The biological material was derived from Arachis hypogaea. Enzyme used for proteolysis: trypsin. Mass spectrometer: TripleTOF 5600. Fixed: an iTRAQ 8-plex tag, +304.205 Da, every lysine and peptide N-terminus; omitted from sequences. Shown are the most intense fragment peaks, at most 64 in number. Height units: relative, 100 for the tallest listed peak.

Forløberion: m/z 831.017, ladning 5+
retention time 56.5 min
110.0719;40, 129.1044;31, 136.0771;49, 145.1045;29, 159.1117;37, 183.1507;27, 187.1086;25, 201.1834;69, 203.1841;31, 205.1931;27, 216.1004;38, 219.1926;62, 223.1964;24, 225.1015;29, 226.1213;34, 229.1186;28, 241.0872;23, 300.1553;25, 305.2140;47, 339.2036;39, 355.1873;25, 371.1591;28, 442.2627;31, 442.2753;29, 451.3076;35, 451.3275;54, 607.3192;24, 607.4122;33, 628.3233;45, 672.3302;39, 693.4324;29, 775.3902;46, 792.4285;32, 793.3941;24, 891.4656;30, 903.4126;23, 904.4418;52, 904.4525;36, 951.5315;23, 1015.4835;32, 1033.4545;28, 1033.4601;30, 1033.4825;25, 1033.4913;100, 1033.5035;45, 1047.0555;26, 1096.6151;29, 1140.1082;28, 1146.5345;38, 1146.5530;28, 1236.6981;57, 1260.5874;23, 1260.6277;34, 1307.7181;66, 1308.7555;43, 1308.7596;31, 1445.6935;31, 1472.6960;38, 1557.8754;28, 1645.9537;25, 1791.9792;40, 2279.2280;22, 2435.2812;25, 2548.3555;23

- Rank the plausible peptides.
  * HGEFEELNTEILGVSVDSVFSHLAWVQTDRK, 99%

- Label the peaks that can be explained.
  607.4122 [y2] | 1236.6981 [y7] | 1307.7181 [y8] | 1557.8754 [y10] | 1791.9792 [y12] | 1047.0555 [y15^2] | 2279.2280 [y17] | 1140.1082 [y17^2] | 2435.2812 [y19] | 2548.3555 [y20] | 442.2753 [b1] | 628.3233 [b3] | 775.3902 [b4] | 904.4418 [b5] | 1033.4913 [b6] | 1146.5530 [b7] | 1260.6277 [b8] | 1015.4835 [b6-H2O] | 672.3302 [b9-H2O^2] | 1472.6960 [b10-H2O] | 793.3941 [b11-H2O^2] | 110.0719 [H immonium] | 305.2140 [cleaved tag]

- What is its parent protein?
  thioredoxin-dependent peroxiredoxin (Ahy_A06g028677, A0A445CRH1), residues 131 to 161 (other genes whose proteins hold it: 1).

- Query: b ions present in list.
  b1, b3, b4, b5, b6, b7 and b8.